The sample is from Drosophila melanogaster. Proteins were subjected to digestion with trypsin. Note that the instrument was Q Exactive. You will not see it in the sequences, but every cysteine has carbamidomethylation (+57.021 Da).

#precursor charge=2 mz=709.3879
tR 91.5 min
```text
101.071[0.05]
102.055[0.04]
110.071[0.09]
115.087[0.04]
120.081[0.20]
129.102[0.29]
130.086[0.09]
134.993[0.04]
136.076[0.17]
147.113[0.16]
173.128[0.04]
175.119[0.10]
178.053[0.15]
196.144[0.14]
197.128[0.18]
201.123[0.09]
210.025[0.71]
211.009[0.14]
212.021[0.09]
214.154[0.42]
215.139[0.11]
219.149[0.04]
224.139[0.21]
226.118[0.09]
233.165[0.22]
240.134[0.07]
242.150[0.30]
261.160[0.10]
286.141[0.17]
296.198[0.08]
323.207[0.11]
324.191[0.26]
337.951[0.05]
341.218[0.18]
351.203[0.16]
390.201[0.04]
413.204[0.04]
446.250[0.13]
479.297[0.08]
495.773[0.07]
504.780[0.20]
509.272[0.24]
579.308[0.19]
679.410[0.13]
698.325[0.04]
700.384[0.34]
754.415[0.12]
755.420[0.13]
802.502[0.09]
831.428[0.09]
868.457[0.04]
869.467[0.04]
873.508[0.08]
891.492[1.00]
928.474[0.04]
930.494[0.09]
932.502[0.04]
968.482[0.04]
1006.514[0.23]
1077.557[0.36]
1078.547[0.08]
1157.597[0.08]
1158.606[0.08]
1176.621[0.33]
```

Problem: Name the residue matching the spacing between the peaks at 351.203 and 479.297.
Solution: The gap comes to 128.094. The residue that fits is lysine (K), residue mass 128.095.

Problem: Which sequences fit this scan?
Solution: QLVADPDSLKGFK
Est. probability: 0.99
Other candidates: none

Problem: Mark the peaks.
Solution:
y_1 147.11
y_3 351.20
y_4 479.30
y_6 679.41
y_8 891.49
y_8^2+ 446.25
y_9 1006.51
y_10 1077.56
y_11 1176.62
b_2 242.15
b_3 341.22
y_1-18 129.10
y_1-17 130.09
y_11-18 1158.61
b_2-18 224.14
b_3-18 323.21
b_3-17 324.19
b_5-18 509.27
a_1 101.07
a_2 214.15
prec-18^2+ 700.38
SL-28 internal 173.13
SL internal 201.12
VAD internal 286.14
PDSL internal 413.20
immonium F 120.08

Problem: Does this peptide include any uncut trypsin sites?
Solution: Missed after K10; count 1.

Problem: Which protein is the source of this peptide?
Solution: dihydrolipoyllysine-residue acetyltransferase (Dlat, Q9VM14), residues 460 to 472; the same sequence is also encoded elsewhere (other genes: 1).

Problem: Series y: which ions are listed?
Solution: y1, y3, y4, y6, y8, y9, y10 and y11.

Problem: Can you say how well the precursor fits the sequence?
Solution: Expected m/z 709.3879; deviation 0.0 ppm.